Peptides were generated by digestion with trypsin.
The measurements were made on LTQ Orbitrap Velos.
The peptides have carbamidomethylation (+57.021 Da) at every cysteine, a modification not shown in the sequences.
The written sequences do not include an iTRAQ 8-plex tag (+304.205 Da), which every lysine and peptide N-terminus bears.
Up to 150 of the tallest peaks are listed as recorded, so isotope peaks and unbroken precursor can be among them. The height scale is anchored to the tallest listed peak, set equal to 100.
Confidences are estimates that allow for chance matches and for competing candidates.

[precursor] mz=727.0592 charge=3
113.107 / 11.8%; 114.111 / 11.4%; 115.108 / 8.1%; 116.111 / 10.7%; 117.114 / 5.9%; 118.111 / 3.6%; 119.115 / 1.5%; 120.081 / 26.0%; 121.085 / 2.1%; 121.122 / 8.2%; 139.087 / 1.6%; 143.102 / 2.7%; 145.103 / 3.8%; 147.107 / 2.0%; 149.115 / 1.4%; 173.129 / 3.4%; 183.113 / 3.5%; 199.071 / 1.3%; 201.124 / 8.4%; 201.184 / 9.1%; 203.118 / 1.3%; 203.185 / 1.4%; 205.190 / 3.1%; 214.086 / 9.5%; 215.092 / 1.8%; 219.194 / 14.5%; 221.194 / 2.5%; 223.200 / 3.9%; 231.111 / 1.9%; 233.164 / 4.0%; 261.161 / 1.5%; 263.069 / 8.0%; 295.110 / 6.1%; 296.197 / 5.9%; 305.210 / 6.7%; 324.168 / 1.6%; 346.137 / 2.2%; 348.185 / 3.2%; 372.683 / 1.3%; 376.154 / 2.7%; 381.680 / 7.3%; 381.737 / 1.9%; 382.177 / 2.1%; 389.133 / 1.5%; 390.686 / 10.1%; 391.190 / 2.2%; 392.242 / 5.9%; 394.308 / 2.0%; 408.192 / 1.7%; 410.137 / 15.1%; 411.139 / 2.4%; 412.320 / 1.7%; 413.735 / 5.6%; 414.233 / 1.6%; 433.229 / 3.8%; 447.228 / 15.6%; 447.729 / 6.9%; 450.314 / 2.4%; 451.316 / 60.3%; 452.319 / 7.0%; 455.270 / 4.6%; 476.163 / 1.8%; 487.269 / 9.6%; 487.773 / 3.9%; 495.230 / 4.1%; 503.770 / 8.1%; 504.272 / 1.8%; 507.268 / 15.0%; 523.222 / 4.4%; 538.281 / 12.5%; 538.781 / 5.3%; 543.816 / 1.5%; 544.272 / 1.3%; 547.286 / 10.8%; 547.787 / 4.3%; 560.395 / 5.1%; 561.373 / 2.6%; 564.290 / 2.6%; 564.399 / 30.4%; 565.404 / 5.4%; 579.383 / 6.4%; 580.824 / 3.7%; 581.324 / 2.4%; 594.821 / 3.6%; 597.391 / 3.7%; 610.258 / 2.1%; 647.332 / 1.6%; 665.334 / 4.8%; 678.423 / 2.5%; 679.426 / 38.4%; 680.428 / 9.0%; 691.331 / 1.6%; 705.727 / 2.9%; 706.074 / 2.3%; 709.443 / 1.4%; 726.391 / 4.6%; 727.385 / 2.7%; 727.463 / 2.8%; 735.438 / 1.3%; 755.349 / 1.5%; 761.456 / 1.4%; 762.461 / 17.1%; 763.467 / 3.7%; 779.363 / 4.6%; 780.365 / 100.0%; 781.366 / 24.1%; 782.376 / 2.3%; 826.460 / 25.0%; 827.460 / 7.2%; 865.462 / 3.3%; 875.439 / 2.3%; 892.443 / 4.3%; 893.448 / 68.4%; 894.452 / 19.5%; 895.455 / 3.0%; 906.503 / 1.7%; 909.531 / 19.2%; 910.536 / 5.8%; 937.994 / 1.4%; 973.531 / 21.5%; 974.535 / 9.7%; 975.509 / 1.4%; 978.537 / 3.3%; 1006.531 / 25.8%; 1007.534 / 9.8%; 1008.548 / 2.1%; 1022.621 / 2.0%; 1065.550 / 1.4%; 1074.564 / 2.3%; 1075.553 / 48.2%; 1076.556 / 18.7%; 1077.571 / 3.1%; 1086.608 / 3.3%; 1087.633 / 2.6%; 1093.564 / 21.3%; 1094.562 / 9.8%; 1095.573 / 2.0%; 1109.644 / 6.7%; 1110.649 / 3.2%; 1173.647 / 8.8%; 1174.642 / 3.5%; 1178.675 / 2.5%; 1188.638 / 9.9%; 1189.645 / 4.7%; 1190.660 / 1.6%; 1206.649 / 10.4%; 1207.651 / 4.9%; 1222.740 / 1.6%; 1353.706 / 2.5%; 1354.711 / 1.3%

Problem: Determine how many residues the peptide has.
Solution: Residues: 14.

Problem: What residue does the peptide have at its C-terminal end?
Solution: K, that is, lysine.

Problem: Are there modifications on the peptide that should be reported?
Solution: Modified: yes (oxidation on M11).

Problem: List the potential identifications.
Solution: SDGTDILSLFM(+15.99)DIK
Match probability: 99%
Lower-ranked matches: none in contention

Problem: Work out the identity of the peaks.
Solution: y1+ at 451.32, y2+ at 564.40, y3+ at 679.43, y4+ at 826.46, y4++ at 413.74, y5+ at 973.53, y5++ at 487.27, y6+ at 1086.61, y6++ at 543.82, y7+ at 1173.65, b1+ at 392.24, b2+ at 507.27, b3+ at 564.29, b4+ at 665.33, b5+ at 780.37, b6+ at 893.45, b7+ at 1006.53, b8+ at 1093.56, b9+ at 1206.65, b10+ at 1353.71, y4-CH4SO+ at 762.46, y4-CH4SO++ at 381.74, y5-CH4SO+ at 909.53, y5-CH4SO++ at 455.27, y6-CH4SO+ at 1022.62, y7-CH4SO+ at 1109.64, b4-H2O+ at 647.33, b6-H2O+ at 875.44, b8-H2O+ at 1075.55, b9-H2O+ at 1188.64, a7+ at 978.54, prec-CH4SO+++ at 705.73, LS-CO internal at 173.13, LS-H2O internal at 183.11, LS internal at 201.12, LF-CO internal at 233.16, LF internal at 261.16, M(+15.99)D internal at 263.07, FM(+15.99) internal at 295.11, M(+15.99)DI internal at 376.15, LFM(+15.99) internal at 408.19, FM(+15.99)D internal at 410.14, LFM(+15.99)D internal at 523.22, intact tag at 305.21, reporter ion at 113.11, reporter ion at 114.11, reporter ion at 115.11, reporter ion at 116.11, reporter ion at 117.11, reporter ion at 118.11, reporter ion at 119.12, reporter ion at 121.12, FM(+15.99)D internal isotope at 411.14, y4++ isotope at 414.23, y1+ isotope at 452.32, y5++ isotope at 487.77, y2+ isotope at 565.40, y3+ isotope at 680.43, y4-CH4SO+ isotope at 763.47, b5+ isotope at 781.37, b5+ 2nd isotope at 782.38, y4+ isotope at 827.46, b6+ isotope at 894.45, b6+ 2nd isotope at 895.46, y5-CH4SO+ isotope at 910.54, y5+ isotope at 974.54, b7+ isotope at 1007.53, b8-H2O+ isotope at 1076.56, b8+ isotope at 1094.56, b8+ 2nd isotope at 1095.57, y7-CH4SO+ isotope at 1110.65, y7+ isotope at 1174.64, b9-H2O+ isotope at 1189.65, b9+ isotope at 1207.65, b10+ isotope at 1354.71

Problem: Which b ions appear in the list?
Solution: b1, b2, b3, b4, b5, b6, b7, b8, b9 and b10.

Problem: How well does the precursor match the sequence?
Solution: Calculated m/z: 727.0641; error: -6.7 ppm.

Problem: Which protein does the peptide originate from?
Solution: Uncharacterized protein (PHATRDRAFT_31339, B7GEJ8), residues 248 to 261.